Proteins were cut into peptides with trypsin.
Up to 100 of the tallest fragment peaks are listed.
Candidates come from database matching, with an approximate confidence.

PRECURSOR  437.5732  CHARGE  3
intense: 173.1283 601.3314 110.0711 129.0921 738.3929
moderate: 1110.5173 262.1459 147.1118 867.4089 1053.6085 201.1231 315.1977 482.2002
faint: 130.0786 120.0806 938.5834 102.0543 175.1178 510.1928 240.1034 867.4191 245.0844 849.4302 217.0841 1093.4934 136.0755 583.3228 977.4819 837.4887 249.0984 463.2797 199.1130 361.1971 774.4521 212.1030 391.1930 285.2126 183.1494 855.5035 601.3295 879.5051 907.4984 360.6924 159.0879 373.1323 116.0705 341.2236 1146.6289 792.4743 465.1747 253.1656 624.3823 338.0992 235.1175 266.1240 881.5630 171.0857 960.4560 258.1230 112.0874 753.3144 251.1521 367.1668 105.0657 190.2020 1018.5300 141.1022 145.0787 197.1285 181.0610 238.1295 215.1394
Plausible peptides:
#1 EQDGSLRPLPAK (high)
PTMs: none | Elemental formula: C56H95N17O19 | Matched intensity: 11% | Bonds covered: 6 of 11
Annotation: a1 (102.0543) | immonium R-NH3 (112.0874) | y1 (147.1118) | y2-NH3 (201.1231) | y3 (315.1977) | y6 2+ (341.2236) | b3 (373.1323) | y8 (881.5630) | y9 (938.5834) | y10 (1053.6085)